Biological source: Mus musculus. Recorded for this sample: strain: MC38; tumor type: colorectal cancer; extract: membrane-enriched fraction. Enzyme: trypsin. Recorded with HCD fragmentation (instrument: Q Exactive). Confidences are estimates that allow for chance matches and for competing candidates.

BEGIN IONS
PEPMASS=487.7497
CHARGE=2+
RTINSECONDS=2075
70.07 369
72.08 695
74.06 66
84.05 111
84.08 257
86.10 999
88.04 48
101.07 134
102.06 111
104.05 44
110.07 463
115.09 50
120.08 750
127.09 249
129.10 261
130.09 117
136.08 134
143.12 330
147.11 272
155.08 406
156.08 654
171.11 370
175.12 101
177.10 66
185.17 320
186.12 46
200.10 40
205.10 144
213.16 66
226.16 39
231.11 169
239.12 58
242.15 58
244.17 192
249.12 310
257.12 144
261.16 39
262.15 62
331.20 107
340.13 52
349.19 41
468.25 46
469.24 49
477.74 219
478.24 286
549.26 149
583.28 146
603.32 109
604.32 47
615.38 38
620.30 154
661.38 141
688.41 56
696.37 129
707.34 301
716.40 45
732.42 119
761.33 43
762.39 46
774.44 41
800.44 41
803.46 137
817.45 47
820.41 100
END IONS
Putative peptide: GPLSASAESR
Certainty: 99%
Backbone bonds with an ion: 6 of 9
From protein: Small ribosomal subunit protein uS9m (Mrps9, Q9D7N3)
Species: Mus musculus
Order taken from the database: G1-P2, S6-E8
Peak identities:
86.10 → imm. L/I
155.08 → b2+
70.07 → imm. P
707.34 → y7+
127.09 → a2+
620.30 → y6+
549.26 → y5+
102.06 → imm. E
84.05 → imm. E-H2O
175.12 → y1+
820.41 → y8+
262.15 → y2+